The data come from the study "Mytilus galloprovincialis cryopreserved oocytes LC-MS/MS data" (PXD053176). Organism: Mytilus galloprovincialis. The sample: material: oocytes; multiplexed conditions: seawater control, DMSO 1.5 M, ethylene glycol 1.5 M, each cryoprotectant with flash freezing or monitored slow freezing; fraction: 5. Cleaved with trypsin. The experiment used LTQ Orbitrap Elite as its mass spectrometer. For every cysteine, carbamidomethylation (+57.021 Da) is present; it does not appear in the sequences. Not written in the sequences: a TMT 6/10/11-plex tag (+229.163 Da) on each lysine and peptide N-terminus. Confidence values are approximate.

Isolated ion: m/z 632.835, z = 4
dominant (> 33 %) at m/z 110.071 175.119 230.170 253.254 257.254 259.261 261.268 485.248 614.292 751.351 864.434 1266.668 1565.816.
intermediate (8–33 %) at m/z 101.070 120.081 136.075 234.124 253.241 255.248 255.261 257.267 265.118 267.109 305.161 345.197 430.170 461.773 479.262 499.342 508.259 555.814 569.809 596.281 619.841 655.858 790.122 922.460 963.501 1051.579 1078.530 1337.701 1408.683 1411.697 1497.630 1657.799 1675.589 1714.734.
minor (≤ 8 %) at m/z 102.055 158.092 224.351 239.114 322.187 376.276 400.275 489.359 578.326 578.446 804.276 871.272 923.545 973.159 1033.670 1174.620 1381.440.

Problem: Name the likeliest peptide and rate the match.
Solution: DYGKESQALDVLHEYFR (99%)

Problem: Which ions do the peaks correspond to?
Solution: immonium Q 101.070 | immonium E 102.055 | immonium H 110.071 | immonium F 120.081 | immonium Y 136.075 | y1-NH3+ 158.092 | y1+ 175.119 | whole tag 230.170 | int. HE-CO 239.114 | int. HE 267.109 | y2-NH3+ 305.161 | y2+ 322.187 | b1+ 345.197 | int. HEY 430.170 | b4++ 461.773 | int. VLHE 479.262 | y3+ 485.248 | b2+ 508.259 | b6++ 569.809 | y4-H2O+ 596.281 | y4+ 614.292 | y5+ 751.351 | y6+ 864.434 | y7+ 963.501 | b5+ 1051.579 | y8+ 1078.530 | b7+ 1266.668 | b8+ 1337.701 | b10+ 1565.816

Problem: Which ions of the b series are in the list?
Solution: b1, b2, b4, b5, b6, b7, b8 and b10.

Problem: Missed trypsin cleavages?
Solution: No cut occurred after K4, so the count is 1.

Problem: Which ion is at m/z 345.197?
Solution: The m/z 345.197 peak is b1+, meaning the first residue (D), charge 1+.